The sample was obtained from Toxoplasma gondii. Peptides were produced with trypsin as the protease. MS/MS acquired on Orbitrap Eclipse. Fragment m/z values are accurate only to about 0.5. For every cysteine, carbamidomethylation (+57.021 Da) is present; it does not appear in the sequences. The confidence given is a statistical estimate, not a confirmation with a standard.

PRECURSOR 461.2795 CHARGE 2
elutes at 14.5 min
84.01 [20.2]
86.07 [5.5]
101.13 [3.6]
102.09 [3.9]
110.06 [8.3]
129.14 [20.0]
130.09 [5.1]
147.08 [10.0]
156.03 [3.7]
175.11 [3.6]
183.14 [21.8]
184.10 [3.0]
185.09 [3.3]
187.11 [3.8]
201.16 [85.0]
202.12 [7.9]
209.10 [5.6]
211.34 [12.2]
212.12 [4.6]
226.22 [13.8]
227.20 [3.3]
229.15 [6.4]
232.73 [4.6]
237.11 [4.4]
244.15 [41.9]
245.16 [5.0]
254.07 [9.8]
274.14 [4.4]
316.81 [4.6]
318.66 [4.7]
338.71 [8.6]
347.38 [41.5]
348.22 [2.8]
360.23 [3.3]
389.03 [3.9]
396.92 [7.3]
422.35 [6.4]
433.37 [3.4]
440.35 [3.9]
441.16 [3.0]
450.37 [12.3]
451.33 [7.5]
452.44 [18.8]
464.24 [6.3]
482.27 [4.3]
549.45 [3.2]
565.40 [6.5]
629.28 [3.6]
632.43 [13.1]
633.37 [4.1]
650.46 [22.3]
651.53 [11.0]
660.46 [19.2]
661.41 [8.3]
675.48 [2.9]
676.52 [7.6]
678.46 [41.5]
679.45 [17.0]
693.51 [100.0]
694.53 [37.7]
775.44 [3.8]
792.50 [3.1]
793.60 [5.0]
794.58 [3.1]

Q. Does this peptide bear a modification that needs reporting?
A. No.

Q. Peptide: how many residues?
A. 8 residues.

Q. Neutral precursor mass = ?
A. The m/z less the proton mass (1.00728), all multiplied by 2, is 920.544 Da.

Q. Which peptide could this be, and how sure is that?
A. EVPRPVPK
How sure: almost certain
Next best: -

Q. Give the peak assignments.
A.
mz,ion
147.08,y(1)
244.15,y(2)
440.35,y(4)
693.51,y(6)
347.38,y(6)^2
792.50,y(7)
229.15,b(2)
482.27,b(4)
678.46,b(6)
129.14,y(1)-H2O
226.22,y(2)-H2O
676.52,y(6)-NH3
464.24,b(4)-H2O
660.46,b(6)-H2O
102.09,a(1)
201.16,a(2)
650.46,a(6)
452.44,p-H2O^2
679.45,b(6) M+1
694.53,y(6) M+1